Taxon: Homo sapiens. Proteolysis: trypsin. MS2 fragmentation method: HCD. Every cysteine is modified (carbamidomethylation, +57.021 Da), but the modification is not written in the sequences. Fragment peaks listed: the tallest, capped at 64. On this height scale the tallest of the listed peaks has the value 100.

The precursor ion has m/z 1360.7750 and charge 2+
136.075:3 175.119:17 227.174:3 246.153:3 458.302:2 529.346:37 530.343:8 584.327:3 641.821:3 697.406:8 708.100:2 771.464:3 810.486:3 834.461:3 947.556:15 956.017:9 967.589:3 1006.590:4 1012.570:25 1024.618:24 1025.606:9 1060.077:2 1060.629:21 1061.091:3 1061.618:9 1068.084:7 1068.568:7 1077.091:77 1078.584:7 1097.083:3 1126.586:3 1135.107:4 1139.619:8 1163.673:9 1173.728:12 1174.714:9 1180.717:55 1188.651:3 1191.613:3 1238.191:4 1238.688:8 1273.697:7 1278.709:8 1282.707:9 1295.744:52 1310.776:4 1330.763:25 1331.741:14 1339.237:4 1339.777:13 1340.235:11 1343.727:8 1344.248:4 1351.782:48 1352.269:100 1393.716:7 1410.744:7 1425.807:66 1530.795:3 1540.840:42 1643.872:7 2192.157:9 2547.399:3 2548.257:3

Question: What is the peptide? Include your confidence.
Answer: LIILDEIHLLHDDRGPVLEALVAR [99%]

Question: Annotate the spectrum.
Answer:
175.119 → y1 +R
246.153 → y2 +A
458.302 → y4 +LV
529.346 → y5 +A
771.464 → y7 +LE
967.589 → y9 +PV
1024.618 → y10 +G
1180.717 → y11 +R
1295.744 → y12 +D
1410.744 → y13 +D
956.017 → y17²⁺
1012.570 → y18²⁺ +I
1077.091 → y19²⁺ +E
227.174 → b2 +LI
697.406 → b6
810.486 → b7 +I
947.556 → b8 +H
1060.629 → b9 +L
1173.728 → b10 +L
1310.776 → b11 +H
1425.807 → b12 +D
1540.840 → b13 +D
2192.157 → b19
1188.651 → b21²⁺ +AL
1238.191 → b22²⁺ +V
1273.697 → b23²⁺ +A
1006.590 → y10-H2O
1163.673 → y11-NH3
1278.709 → y12-NH3
1393.716 → y13-NH3
1530.795 → y14-NH3
1643.872 → y15-NH3
1068.084 → y19-H2O²⁺
1068.568 → y19-NH3²⁺
1238.688 → y22-H2O²⁺
1351.782 → precursor-H2O²⁺
1352.269 → precursor-NH3²⁺

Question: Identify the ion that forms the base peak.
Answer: At m/z 1352.269 the ion is precursor-NH3²⁺, which denotes the whole peptide after loss of ammonia.